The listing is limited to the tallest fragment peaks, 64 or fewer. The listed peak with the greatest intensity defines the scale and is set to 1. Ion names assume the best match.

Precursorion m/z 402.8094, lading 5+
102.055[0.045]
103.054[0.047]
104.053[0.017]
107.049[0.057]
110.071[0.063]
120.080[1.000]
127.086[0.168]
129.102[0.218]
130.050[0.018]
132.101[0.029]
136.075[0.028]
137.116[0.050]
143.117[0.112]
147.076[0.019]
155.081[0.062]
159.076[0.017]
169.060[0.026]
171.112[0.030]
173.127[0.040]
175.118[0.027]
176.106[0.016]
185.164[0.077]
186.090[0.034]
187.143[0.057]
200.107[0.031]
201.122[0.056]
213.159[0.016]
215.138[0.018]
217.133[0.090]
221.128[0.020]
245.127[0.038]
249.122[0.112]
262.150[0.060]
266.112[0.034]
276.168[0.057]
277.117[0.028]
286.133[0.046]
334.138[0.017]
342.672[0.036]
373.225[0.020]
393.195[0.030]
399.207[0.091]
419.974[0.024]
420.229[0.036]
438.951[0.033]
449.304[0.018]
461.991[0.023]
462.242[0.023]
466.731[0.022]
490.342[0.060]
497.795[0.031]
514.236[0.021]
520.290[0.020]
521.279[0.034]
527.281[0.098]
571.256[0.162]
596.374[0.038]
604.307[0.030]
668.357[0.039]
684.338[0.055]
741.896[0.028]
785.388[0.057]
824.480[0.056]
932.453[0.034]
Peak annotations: 175.12 = y1, 262.15 = y2, 399.21 = y3, 200.11 = y3^2, 514.24 = y4, 571.26 = y5, 286.13 = y5^2, 684.34 = y6, 342.67 = y6^2, 785.39 = y7, 393.20 = y7^2, 932.45 = y8, 466.73 = y8^2, 604.31 = y10^2, 668.36 = y11^2, 741.90 = y12^2, 527.28 = y13^3, 277.12 = b2, 334.14 = b3, 245.13 = y2-NH3, 249.12 = a2, 127.09 = int. GP-CO, 143.12 = int. IG-CO, 155.08 = int. GP, 171.11 = int. IG, 187.14 = int. TI-CO, 215.14 = int. TI, 276.17 = int. FK, 520.29 = int. PFKF, 102.06 = imm(E), 110.07 = imm(H), 120.08 = imm(F)
Likeliest peptide: FEGPPFKFKFTIGDHSR
Estimated confidence: 0.99
PTMs: none
Molecular formula: C96H136N24O24
Theoretical neutral mass: 2009.0159 Da
Mass error: -2.6 ppm
Explained intensity: 67%
Species: Homo sapiens
Precursor neutral mass: 2009.011 Da

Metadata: The sample material stems from Homo sapiens. Conditions of this sample: material: cell lysate; method: SILAC, Q Exactive; silac pair: MCF-10A vs MCF-7. For these spectra the fragmentation method was HCD.